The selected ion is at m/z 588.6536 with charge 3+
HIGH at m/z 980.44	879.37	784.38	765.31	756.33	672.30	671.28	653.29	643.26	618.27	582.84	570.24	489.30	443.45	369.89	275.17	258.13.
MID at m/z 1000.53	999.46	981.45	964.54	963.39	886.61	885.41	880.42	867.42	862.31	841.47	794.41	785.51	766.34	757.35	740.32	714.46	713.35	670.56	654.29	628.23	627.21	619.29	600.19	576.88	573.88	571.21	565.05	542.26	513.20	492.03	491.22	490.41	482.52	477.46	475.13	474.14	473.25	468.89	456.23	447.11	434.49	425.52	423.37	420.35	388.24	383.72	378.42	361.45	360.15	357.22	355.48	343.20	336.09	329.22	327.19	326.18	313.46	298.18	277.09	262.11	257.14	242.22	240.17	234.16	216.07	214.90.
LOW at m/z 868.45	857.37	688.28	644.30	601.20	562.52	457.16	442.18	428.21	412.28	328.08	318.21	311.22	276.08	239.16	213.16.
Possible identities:
1. RWLGGTLTNFETIQK [high, 99%]
Modified residues: none; Formula: C80H126N22O23; Calculated monoisotopic mass: 1762.9366 Da; Matched intensity: 59%; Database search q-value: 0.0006; Measured neutral mass: 1762.939 Da; Termini: one end was not made by the enzyme
Identified fragments: y2 = 275.17, y3 = 388.24, y4 = 489.30, y5 = 618.27, y6 = 765.31, y7 = 879.37, y8 = 980.44, b2 = 343.20, b3 = 456.23, b4 = 513.20, b5 = 570.24, b6 = 671.28, b6++ = 336.09, b7 = 784.38, b8 = 885.41, b8++ = 443.45, b9 = 999.46, b10++ = 573.88, y7-NH3 = 862.31, y8-NH3 = 963.39, b6-H2O = 653.29, b8-H2O = 867.42, a3 = 428.21, a6 = 643.26, y2-H2O or b4++ = 257.14, y8++ or b9-H2O++ = 491.22, parent-H2O+++ = 582.84, b3 isotope = 457.16, y4 isotope = 490.41, b5 isotope = 571.21, y5 isotope = 619.29, b6 isotope = 672.30, y6 isotope = 766.34, b7 isotope = 785.51, y7 isotope = 880.42, y8-NH3 isotope = 964.54, y8 isotope = 981.45, b9 isotope = 1000.53

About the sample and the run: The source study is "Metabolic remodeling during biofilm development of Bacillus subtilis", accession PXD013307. Organism: Bacillus subtilis subsp. subtilis NCIB 3610 = ATCC 6051 = DSM 10. Sample details: strain: NCIB 3610; material: pellicle biofilm cells; time: 28 h. Enzymatic digestion was performed using trypsin. Acquired with HCD fragmentation. Fragments were measured at unit resolution, so match them within 0.5 m/z.